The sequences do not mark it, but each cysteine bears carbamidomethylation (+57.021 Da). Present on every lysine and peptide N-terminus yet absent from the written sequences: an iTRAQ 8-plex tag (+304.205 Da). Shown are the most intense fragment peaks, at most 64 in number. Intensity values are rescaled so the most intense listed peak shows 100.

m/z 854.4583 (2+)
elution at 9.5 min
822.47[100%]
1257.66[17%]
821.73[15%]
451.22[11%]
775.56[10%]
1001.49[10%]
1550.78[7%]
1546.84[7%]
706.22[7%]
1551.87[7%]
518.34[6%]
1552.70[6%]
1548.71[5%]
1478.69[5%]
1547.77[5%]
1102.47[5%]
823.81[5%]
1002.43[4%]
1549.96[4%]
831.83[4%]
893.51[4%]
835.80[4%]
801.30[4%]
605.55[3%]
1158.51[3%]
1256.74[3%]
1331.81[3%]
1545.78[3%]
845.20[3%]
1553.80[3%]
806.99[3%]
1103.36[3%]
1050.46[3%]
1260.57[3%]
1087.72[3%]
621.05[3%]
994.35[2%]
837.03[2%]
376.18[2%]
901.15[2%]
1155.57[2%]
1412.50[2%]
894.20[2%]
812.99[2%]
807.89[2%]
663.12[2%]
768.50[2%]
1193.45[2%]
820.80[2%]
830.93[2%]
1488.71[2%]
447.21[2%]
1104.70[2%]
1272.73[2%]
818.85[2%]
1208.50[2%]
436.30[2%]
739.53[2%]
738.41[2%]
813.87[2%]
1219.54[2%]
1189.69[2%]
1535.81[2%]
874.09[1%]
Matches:
1. MMM(ox)TSGQAVK | tentative, 40%
2. MM(ox)MTSGQAVK | speculative, 30%
3. M(ox)MMTSGQAVK | speculative, 15%
The doubt is over which residue is modified.
Precursor neutral mass: 1706.902 Da
Peak identities (best match):
| m/z | ion |
|---|---|
| 451.22 | y1 |
| 893.51 | y6 |
| 1158.51 | b8 |
| 1257.66 | b9 |

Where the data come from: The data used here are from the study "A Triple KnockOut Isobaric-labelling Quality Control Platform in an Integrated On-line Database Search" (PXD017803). The sample under study is from Saccharomyces cerevisiae. The digesting enzyme was trypsin. Fragmentation was carried out by CID. MS2 resolution: low (0.5 m/z tolerance).